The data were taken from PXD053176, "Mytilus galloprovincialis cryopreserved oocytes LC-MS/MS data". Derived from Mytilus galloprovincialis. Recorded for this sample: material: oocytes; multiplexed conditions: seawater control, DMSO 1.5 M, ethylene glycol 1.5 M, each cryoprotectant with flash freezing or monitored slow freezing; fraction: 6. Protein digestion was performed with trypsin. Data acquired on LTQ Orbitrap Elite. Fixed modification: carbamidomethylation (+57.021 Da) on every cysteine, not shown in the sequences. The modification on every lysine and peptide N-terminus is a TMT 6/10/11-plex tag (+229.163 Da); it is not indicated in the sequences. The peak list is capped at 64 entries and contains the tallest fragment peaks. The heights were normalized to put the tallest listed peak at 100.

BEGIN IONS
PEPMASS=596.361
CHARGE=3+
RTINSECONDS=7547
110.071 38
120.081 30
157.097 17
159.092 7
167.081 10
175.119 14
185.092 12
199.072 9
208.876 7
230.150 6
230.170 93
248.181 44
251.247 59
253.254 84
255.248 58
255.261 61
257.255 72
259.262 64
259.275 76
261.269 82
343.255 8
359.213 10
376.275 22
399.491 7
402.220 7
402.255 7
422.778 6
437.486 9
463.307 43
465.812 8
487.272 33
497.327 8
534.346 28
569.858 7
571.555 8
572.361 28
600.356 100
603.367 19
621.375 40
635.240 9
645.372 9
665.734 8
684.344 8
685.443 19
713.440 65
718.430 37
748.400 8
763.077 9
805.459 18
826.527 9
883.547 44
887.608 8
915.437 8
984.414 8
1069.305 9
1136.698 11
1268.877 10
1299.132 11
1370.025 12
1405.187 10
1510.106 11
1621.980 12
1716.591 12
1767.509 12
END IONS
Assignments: 230.170 intact tag, 359.213 b1, 376.275 y1, 402.255 a2, 463.307 y2, 487.272 b3, 534.346 y3, 572.361 a4, 600.356 b4, 603.367 y4-H2O, 621.375 y4, 685.443 a5, 713.440 b5, 718.430 y5, 805.459 y6, 826.527 b6, 883.547 b7
Interpretation: EAGLILGVSPSASK
Probability: 0.99
Elemental formula: C74[13C]8H141N17[15N]2O24
Share of listed intensity explained: 38%
Backbone bonds with an ion: 12 of 13
Organism: Mytilus galloprovincialis
Observed mass: 1786.061 Da
Residues the ladder does not order: A2-G3